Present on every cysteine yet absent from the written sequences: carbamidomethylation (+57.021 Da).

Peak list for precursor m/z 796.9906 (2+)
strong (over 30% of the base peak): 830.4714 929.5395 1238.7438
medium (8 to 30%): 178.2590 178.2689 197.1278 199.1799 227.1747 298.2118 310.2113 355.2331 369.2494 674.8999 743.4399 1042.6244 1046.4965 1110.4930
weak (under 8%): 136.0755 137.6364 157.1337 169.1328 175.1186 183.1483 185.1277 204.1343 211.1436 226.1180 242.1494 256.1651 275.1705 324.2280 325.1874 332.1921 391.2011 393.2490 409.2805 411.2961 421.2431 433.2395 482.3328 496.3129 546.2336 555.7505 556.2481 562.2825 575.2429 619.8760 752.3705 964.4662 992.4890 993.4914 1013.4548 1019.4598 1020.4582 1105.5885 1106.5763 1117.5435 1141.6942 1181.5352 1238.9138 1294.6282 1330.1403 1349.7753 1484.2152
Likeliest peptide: LLQPVIVSPSGTILR
Certainty: 0.99
Theoretical neutral mass: 1591.9661 Da
Mass error: +0.3 ppm
Source protein: Syntaxin-binding protein 5 (STXBP5, A0A096N5B6)
Residues: 868-882
Precursor neutral mass: 1591.967 Da
Fragment ions: {"169.13": "int. PV-28", "175.12": "y1", "197.13": "int. PV", "199.18": "a2", "226.12": "int. QP", "227.17": "b2", "242.15": "int. LQ", "310.21": "int. PVI", "325.19": "int. QPV", "355.23": "b3", "409.28": "int. PVIV", "496.31": "int. PVIVS", "619.88": "y12^2+", "674.90": "y13-18^2+", "743.44": "y7", "830.47": "y8", "929.54": "y9", "1042.62": "y10", "1141.69": "y11", "1238.74": "y12", "1349.78": "y13-17"}
Looks chimeric with: ILALAPTFEMNPM[Oxidation]K (2+, m/z 796.41): b3 298.21, y3 391.20, b4 411.30, b5 482.33, y9 1110.49, y10 1181.54

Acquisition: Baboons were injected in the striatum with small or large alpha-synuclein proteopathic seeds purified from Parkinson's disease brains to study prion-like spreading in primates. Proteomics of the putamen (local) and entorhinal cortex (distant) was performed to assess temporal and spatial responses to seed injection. Sample conditions: organism: Papio (baboon). The proteins underwent trypsin digestion. Acquired on Orbitrap Fusion Lumos with HCD.